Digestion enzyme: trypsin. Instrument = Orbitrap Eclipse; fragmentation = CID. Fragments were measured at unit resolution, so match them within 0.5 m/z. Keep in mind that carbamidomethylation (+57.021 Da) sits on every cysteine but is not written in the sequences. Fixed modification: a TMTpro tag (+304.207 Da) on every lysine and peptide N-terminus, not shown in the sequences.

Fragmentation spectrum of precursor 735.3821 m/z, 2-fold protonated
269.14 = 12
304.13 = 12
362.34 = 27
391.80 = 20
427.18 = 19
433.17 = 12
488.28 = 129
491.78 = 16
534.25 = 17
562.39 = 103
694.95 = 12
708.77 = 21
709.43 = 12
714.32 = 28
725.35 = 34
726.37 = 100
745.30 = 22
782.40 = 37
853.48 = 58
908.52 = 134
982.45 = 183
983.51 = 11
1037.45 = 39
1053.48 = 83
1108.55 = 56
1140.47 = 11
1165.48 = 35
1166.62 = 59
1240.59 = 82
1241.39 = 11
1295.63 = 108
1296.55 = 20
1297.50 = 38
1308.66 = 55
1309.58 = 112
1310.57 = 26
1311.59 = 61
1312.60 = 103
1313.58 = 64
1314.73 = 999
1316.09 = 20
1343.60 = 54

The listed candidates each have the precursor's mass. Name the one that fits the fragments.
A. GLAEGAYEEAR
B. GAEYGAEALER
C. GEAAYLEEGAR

Select B (GAEYGAEALER). The b and y ion matches total 3 for A, 16 for B and 6 for C.

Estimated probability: 0.99
Peak identities:
- b7, 982.45
- y8, 908.52
- y4, 488.28
- b10, 1295.63
- b3, 562.39
- p-H2O++, 726.37
- b8, 1053.48
- b9, 1166.62
- b6, 853.48
- y10, 1108.55
- y9, 1037.45
- b5, 782.40
- b4, 725.35
- b1, 362.34
- y7, 745.30
- b10 isotope, 1296.55
- y2, 304.13
- b7 isotope, 983.51